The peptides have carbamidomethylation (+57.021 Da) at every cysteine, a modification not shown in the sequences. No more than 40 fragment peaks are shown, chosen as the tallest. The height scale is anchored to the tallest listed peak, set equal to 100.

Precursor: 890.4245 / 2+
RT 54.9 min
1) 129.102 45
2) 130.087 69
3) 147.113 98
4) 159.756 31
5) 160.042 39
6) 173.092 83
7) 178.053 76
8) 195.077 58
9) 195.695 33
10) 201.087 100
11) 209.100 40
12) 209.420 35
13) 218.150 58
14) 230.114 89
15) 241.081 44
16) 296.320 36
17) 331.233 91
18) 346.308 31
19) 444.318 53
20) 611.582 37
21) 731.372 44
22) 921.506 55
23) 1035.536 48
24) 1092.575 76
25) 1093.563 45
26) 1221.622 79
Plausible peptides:
1. AETQEEGNANYEILAK - 0.99
Calculated mass: 1778.8323 Da; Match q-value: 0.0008; Order not shown by the fragments: A1-E2, T3-E5, A9-E12
Labelled peaks: 147.113 (y1), 218.150 (y2), 331.233 (y3), 444.318 (y4), 921.506 (y8), 1035.536 (y9), 1092.575 (y10), 1221.622 (y11), 201.087 (b2), 129.102 (y1-H2O), 130.087 (y1-NH3), 173.092 (a2), 230.114 (int TQ)

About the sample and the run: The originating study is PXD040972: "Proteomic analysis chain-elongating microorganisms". Recorded for this sample: organism: Clostridium kluyveri-dominated enrichment culture; material: cell pellet; medium: mineral medium. Digestion was done with trypsin. Tandem mass spectra were obtained on Q Exactive by means of HCD fragmentation.